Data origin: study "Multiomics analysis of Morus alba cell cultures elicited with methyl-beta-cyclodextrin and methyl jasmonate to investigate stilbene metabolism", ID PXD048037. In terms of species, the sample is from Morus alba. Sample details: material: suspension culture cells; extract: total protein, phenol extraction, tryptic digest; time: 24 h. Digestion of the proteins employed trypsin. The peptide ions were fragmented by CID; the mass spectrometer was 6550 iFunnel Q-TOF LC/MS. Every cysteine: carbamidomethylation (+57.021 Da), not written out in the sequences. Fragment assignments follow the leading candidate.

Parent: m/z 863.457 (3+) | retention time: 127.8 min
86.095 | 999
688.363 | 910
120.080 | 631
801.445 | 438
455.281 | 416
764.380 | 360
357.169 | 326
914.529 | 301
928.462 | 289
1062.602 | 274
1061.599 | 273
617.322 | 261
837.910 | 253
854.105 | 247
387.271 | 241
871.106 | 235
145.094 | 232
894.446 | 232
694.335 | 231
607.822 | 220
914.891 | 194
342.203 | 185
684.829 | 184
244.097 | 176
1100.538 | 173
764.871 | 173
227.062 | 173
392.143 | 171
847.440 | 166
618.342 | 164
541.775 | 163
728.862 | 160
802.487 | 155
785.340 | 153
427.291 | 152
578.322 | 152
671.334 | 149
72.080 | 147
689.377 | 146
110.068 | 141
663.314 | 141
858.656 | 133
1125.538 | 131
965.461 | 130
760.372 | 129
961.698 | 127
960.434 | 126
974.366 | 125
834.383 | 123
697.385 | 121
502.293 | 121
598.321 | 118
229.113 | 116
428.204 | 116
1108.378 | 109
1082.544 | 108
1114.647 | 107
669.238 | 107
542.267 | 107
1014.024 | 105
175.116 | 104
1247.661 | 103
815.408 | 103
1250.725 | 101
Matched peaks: 175.116 is y1 +R, 387.271 is y3 +VL, 502.293 is y4 +D, 617.322 is y5 +D, 688.363 is y6 +A, 801.445 is y7 +L, 914.529 is y8 +L, 1061.599 is y9 +F, 1247.661 is y11 +DA, 342.203 is b3 +LLD, 455.281 is b4 +I, 928.462 is b8, 1100.538 is b10 +TA, 671.334 is y6-17, 1082.544 is b10-18, 427.291 is a4, 72.080 is immonium V, 86.095 is immonium L/I, 120.080 is immonium F, 1062.602 is y9 13C
Candidates, best first:
#1 LLDITDEQTALQDAFLLADDVLR (prob. 99%)
Molecular formula: C114H186N28O40
Share of listed intensity explained: 47%
Bond coverage: 13 of 22
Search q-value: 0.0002
Protein: Cell division protein FtsZ-1-like protein (L484_014029, W9RBJ2)
Residues: 227-249
Observed mass: 2587.349 Da
Stretches of unproven order: L1-D3, T5-Q8, T9-A10, L11-Q12, D13-A14, V21-L22